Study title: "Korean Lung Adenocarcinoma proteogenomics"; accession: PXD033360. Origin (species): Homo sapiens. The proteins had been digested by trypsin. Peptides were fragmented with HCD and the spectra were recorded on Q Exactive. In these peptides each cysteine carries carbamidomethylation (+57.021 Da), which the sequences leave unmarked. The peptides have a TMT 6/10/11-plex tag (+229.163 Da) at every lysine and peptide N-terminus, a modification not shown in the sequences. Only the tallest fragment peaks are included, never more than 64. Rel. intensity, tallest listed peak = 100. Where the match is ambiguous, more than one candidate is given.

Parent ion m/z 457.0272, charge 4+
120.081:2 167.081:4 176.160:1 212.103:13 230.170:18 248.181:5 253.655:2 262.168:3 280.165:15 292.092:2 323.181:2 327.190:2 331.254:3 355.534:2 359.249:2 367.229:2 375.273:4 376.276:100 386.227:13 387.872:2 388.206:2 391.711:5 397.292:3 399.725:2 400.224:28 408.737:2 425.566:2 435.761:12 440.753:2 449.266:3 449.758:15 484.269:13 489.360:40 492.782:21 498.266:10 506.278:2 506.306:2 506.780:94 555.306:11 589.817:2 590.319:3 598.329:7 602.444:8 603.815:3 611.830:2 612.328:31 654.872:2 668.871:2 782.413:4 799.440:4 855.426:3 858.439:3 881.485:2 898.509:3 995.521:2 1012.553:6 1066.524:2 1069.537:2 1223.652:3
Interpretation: HRFEVNPNLIK
Conf.: near certain, 99%
Other contenders: none
Modified residues: only the fixed ones; Taxon: Homo sapiens; Precursor neutral mass: 1824.080 Da; Order not shown by the fragments: F3-E4
Assignments: 376.276 y1 | 506.780 b6 2+ | 489.360 y2 | 612.328 b8 2+ | 400.224 b4 2+ | 230.170 intact tag | 449.758 b5 2+ | 212.103 int. NP | 555.306 b7 2+ | 498.266 b6-NH3 2+ | 602.444 y3 | 1012.553 b6 | 391.711 b4-NH3 2+ | 799.440 b4 | 782.413 b4-NH3 | 603.815 b8-NH3 2+ | 262.168 b2 2+ | 898.509 b5 | 1223.652 b8 | 120.081 imm(F) | 668.871 b9 2+ | 253.655 b2-NH3 2+ | 367.229 b1 | 359.249 y1-NH3 | 506.306 b2-NH3 | 995.521 b6-NH3 | 881.485 b5-NH3 | 327.190 b3-NH3 2+ | 440.753 b5-H2O 2+